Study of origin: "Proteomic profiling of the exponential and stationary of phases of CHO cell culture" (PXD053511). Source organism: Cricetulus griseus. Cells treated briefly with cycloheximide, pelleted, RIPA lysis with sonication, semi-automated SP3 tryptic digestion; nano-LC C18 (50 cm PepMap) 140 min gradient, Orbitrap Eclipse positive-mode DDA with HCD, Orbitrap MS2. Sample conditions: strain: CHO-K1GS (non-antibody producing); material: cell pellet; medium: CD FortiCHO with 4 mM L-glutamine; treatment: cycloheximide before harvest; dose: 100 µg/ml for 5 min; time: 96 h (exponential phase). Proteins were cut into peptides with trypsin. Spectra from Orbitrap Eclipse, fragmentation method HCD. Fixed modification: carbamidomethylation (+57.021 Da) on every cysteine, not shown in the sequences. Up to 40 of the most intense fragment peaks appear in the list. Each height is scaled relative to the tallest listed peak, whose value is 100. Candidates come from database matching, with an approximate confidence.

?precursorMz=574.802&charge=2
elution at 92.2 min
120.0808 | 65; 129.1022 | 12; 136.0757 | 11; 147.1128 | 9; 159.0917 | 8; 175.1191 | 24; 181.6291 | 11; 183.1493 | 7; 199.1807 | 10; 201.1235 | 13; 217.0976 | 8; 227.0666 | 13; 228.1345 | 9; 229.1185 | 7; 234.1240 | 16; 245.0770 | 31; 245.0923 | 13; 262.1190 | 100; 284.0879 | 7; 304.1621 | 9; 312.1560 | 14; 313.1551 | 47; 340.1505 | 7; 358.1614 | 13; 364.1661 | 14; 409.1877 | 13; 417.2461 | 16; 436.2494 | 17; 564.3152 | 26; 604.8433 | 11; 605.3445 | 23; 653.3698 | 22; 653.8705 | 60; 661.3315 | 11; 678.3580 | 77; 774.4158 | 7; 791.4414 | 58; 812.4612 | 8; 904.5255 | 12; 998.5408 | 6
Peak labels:
y1 175.1191
y2 304.1621
y3 417.2461
y4 564.3152
y5 678.3580
y6 791.4414
y7 904.5255
b2 245.0770
b3 358.1614
y5-NH3 661.3315
y6-NH3 774.4158
b2-H2O 227.0666
b3-H2O 340.1505
int(DI-CO) 201.1235
int(LN) 228.1345
int(DI) 229.1185
int(NF-CO) 234.1240
int(NF) 262.1190
immonium F 120.0808
Match: EDILNFLER [99%]
Calculated mass: 1147.5873 Da
Explained intensity: 61%
Bond coverage: 7 of 8
Order taken from the database: E1-D2